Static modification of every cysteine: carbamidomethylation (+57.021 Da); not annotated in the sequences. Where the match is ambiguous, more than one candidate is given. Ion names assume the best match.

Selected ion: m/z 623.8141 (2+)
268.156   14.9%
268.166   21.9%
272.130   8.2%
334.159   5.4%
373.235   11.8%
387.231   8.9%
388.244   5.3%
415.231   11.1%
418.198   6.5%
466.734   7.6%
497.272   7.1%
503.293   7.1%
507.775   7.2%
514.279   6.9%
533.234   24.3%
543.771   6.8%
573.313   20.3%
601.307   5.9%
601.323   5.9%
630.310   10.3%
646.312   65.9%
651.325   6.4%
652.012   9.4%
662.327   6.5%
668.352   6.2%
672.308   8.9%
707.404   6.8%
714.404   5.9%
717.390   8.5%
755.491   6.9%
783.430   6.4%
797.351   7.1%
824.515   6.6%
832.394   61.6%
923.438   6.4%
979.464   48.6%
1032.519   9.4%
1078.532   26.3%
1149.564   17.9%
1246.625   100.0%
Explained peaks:
- 418.198: y3
- 533.234: y4
- 646.312: y5
- 832.394: y6
- 979.464: y7
- 1078.532: y8
- 1149.564: y9
- 268.166: b3
- 415.231: b4
- 601.307: b5
- 714.404: b6
- 272.130: y2-NH3
- 1246.625: p
Best hit: PAVFWLDENR (prob. 99%)
Chemical formula: C58H83N15O16
Monoisotopic mass: 1245.6142 Da
Precursor mass error: -0.5 ppm
Explained intensity: 65%
Bonds covered: 7 of 9
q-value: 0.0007
Termini: one end was not made by the enzyme
Order not fixed by the main ion series: E8-R10

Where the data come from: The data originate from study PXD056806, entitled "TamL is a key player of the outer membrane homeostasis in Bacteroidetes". The sample was prepared from Flavobacterium johnsoniae. Experimental condition: medium: CYE medium. Peptides were produced with trypsin as the protease. MS/MS acquired on timsTOF Pro.